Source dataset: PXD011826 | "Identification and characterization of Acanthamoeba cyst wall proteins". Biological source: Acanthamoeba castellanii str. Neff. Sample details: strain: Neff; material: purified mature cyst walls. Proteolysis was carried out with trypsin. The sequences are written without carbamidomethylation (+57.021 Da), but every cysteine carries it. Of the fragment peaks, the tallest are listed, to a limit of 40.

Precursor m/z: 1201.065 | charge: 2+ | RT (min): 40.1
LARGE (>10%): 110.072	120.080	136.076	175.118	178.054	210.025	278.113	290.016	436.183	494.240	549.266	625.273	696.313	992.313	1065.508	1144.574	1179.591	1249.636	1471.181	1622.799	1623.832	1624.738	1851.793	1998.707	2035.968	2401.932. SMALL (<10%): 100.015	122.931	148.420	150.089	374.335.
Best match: ASYNIDDPEFAIQQLAMSTMR - good, 90%
Elemental formula: C103H161N27O35S2
Intensity explained: 47%
Cleavages seen: 9 of 20
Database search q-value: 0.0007
Taxon: Acanthamoeba castellanii
Measured neutral mass: 2400.115 Da
Labelled peaks:
m/z 120.08: F immonium
m/z 136.08: Y immonium
m/z 175.12: y1
m/z 278.11: int YN
m/z 436.18: b4
m/z 494.24: y4
m/z 549.27: b5
m/z 625.27: y5
m/z 696.31: y6
m/z 1065.51: y9
m/z 1249.64: y11
m/z 1622.80: y14